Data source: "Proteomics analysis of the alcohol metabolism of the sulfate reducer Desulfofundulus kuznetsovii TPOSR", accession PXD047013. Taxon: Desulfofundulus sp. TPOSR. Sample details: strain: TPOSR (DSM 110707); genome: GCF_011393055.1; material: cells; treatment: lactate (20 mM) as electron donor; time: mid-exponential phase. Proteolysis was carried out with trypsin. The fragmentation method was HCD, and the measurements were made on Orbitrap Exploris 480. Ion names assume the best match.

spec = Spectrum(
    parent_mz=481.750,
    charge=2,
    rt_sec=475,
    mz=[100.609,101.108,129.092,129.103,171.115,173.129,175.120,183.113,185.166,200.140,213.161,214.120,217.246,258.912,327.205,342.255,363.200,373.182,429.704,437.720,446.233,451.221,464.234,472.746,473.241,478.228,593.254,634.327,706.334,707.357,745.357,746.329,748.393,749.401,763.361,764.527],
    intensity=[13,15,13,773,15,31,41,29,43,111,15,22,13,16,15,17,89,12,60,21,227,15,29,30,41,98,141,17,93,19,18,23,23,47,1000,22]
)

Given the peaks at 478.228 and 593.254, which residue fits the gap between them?
The match is aspartate (D): gap 115.026, residue mass 115.027.

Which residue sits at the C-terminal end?
R, that is, arginine.

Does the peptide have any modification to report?
No, there is none to report.

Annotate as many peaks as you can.
763.361 (y7); 446.233 (y8++); 593.254 (y5); 200.140 (b2); 478.228 (y4); 706.334 (y6); 363.200 (y3); 175.120 (y1); 473.241 (prec-NH3++); 472.746 (prec-H2O++); 183.113 (b2-NH3); 746.329 (y7-NH3); 437.720 (y8-NH3++); 745.357 (y7-H2O); 101.108 (K immonium); 171.115 (int. GL); 373.182 (y7-H2O++)

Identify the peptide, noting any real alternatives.
1. AKGLDDSTR (prob. 0.99)

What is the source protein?
Heterodisulfide reductase subunit B (SAMN02745219_03087, A0A1M6L8S5, Desulfofundulus thermosubterraneus), residues 15 to 23.